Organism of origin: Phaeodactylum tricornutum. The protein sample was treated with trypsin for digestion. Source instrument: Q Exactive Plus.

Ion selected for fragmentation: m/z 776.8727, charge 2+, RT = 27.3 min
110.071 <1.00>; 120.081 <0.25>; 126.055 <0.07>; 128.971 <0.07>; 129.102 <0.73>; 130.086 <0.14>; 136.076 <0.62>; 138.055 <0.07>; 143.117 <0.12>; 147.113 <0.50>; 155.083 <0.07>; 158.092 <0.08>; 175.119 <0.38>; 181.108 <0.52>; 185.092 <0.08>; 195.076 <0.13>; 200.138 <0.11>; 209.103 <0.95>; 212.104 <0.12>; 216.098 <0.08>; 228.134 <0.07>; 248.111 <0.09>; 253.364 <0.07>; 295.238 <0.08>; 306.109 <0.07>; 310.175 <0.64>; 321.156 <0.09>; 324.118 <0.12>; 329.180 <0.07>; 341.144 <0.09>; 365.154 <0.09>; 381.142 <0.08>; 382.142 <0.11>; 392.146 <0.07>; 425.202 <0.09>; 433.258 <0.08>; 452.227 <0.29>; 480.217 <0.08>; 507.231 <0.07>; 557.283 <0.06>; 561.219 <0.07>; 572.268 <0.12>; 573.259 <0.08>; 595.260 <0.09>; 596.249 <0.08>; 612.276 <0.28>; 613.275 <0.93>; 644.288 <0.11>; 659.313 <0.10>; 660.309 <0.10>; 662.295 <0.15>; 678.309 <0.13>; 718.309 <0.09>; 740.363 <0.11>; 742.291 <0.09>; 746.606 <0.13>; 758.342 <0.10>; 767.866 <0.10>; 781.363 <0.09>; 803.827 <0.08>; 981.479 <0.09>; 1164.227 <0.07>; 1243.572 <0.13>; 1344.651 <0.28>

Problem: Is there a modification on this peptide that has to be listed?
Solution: None to report.

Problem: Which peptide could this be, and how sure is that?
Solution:
1. HASQTQQLSFDYK | confident, 99%

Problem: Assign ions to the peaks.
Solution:
| m/z | ion |
|---|---|
| 110.071 | imm. H |
| 120.081 | imm. F |
| 129.102 | y1-18 |
| 130.086 | y1-17 |
| 136.076 | imm. Y |
| 147.113 | y1 |
| 181.108 | a2 |
| 209.103 | b2 |
| 216.098 | int SQ |
| 310.175 | y2 |
| 329.180 | int QLS |
| 425.202 | y3 |
| 507.231 | b5-18 |
| 572.268 | y4 |
| 613.275 | b11-18^2+ |
| 659.313 | y5 |
| 767.866 | precursor-18^2+ |
| 781.363 | b7 |
| 981.479 | b9 |
| 1243.572 | b11 |
| 1344.651 | y11 |

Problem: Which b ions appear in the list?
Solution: b2, b7, b9 and b11.